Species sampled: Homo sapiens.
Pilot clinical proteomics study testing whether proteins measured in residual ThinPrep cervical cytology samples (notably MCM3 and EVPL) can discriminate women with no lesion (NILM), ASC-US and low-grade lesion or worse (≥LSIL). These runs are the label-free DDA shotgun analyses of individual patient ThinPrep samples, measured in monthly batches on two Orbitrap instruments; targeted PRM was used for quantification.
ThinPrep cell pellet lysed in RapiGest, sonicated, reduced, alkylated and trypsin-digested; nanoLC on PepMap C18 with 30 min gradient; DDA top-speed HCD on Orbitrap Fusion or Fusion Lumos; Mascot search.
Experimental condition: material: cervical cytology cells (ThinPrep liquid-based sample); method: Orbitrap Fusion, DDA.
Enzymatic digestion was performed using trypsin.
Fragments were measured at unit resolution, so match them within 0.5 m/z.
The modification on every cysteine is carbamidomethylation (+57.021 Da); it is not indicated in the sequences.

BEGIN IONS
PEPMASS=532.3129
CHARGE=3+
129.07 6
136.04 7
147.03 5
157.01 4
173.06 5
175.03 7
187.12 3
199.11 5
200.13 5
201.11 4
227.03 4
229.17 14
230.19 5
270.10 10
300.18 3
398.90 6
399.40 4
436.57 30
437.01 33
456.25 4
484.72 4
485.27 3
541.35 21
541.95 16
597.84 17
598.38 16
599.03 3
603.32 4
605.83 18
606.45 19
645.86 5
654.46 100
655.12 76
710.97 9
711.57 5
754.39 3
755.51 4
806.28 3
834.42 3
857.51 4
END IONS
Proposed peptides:
1. SSLPEGIRPGTVLRI | confident
Mods: none; Formula: C70H123N21O21; Theoretical neutral mass: 1593.9202 Da; Share of listed intensity explained: 48%; Bond coverage: 8 of 14; Residues the ladder does not order: G6-I7, P9-V12, L13-I15
Fragment assignments: 147.03 (a(2)), 157.01 (b(2)-H2O), 175.03 (b(2)), 270.10 (b(3)-H2O or y(2)-H2O), 437.01 (y(12)^3+), 456.25 (y(8)^2+), 541.35 (y(10)^2+), 597.84 (b(12)^2+), 605.83 (y(11)^2+), 654.46 (y(12)^2+ or b(13)^2+), 710.97 (y(13)^2+), 754.39 (y(14)^2+), 755.51 (y(7))